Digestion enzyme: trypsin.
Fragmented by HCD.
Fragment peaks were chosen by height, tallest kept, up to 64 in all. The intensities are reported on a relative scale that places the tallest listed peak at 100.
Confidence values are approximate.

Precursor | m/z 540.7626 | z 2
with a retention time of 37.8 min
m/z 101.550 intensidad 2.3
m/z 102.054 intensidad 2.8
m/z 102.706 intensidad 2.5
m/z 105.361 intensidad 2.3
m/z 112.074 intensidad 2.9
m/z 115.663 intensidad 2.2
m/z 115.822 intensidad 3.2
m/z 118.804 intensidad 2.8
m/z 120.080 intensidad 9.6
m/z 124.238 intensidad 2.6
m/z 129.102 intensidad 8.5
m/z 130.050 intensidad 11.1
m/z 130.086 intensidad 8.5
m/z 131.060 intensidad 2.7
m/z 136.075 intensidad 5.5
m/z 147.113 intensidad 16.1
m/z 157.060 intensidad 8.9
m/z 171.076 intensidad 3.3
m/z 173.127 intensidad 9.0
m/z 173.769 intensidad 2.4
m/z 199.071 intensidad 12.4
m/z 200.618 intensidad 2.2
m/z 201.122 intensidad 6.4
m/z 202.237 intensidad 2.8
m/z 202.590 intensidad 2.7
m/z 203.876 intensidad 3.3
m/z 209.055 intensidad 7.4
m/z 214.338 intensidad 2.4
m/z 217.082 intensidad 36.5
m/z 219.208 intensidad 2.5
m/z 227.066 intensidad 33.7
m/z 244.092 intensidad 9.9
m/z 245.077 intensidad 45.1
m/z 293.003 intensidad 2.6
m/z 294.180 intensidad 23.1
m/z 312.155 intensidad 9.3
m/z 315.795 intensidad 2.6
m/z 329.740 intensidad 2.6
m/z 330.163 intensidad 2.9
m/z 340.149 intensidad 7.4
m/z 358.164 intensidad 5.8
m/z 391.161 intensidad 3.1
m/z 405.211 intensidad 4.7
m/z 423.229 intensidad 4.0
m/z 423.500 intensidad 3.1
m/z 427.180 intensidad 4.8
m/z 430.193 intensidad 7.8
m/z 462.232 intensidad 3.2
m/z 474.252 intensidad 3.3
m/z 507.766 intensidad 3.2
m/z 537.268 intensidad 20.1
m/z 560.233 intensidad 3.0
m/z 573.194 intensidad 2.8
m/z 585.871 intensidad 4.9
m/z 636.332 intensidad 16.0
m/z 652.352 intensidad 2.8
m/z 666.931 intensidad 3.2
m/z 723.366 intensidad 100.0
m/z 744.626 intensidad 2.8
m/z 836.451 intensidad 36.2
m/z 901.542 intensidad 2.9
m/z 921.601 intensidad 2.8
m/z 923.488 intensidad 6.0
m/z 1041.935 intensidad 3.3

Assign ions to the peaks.
147.113,y1+ +K
294.180,y2+ +F
423.229,y3+ +E
537.268,y4+ +N
636.332,y5+ +V
723.366,y6+ +S
836.451,y7+ +L
923.488,y8+ +S
245.077,b2+ +(ac)-DS
358.164,b3+ +L
129.102,y1-H2O+
130.086,y1-NH3+
405.211,y3-H2O+
227.066,b2-H2O+
340.149,b3-H2O+
427.180,b4-H2O+
130.050,a1+
217.082,a2+
330.163,a3+
173.127,internal SL-CO
201.122,internal SL
244.092,internal NE
391.161,internal NEF
430.193,internal SVNE
102.054,E immonium
120.080,F immonium

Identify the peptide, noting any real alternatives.
(ac)-DSLSVNEFK (very high)

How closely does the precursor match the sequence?
Compared with the calculated m/z (540.7640), the error amounts to -2.6 ppm.

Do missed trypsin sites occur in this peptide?
None were missed.

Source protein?
Protein S100-A13 (S100A13, Q99584), residues 31 to 39.